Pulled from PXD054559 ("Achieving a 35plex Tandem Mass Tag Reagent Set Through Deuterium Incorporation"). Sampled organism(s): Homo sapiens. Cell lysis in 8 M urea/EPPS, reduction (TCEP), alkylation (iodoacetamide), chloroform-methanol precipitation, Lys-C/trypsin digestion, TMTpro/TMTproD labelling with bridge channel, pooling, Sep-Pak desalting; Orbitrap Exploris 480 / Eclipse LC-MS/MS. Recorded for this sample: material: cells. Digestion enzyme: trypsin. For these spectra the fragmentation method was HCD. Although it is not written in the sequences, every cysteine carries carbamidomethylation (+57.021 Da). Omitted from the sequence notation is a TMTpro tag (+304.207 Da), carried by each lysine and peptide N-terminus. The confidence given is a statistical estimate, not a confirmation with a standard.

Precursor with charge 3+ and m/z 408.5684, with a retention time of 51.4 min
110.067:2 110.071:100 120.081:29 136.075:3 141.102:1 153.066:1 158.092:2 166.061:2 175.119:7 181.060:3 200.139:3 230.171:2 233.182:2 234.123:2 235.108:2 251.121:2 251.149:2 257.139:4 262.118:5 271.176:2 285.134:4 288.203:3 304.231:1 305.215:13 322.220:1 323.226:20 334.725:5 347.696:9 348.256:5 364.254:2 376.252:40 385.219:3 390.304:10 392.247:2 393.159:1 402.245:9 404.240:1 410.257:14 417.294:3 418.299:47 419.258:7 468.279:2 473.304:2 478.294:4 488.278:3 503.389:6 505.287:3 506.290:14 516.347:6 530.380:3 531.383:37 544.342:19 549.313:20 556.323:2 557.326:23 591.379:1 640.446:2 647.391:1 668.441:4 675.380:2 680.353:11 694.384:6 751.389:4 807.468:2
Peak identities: 120.081 [imm(F)], 158.092 [y1-NH3], 175.119 [y1], 271.176 [y2-NH3], 288.203 [y2], 305.215 [cleaved tag], 348.256 [a1], 376.252 [b1], 385.219 [y3-NH3], 393.159 [MFN internal], 402.245 [y3], 473.304 [b2], 516.347 [a3], 544.342 [b3], 549.313 [y4], 675.380 [b4], 680.353 [y5], 751.389 [y6]
Likeliest peptide: APAMFNIR
How sure: almost certain
Not ruled out: none in contention
Modified residues: only the fixed ones
Intensity explained: 32%
Protein: Small ribosomal subunit protein eS1 (RPS3A, P61247)
Species: Homo sapiens
Order taken from the database: none